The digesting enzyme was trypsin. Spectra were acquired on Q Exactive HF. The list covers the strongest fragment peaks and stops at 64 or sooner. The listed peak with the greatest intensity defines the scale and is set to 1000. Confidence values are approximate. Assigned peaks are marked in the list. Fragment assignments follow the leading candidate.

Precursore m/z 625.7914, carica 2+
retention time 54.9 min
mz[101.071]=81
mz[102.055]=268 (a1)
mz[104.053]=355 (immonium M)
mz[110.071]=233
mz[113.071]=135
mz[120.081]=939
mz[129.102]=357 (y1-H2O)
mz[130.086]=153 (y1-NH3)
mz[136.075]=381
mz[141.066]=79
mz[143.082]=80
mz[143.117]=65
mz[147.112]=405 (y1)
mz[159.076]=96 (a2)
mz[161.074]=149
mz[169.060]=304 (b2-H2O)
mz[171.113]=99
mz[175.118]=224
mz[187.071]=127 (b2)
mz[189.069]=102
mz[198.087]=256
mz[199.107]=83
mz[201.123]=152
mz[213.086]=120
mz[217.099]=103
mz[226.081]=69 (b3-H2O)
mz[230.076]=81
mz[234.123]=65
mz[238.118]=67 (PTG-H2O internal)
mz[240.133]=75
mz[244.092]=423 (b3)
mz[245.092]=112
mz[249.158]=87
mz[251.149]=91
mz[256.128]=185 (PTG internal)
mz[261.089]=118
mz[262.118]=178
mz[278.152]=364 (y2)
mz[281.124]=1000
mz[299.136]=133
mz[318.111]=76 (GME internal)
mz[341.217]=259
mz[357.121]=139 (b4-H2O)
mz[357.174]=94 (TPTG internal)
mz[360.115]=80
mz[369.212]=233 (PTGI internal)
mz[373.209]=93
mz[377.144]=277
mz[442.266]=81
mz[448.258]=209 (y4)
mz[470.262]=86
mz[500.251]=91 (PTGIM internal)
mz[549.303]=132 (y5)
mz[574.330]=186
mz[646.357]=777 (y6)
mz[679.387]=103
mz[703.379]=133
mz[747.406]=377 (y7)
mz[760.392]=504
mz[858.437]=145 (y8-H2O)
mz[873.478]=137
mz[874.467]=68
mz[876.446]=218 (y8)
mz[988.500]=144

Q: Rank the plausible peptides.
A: EGGMETPTGIMK, probability 0.99

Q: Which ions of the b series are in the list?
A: b2 and b3.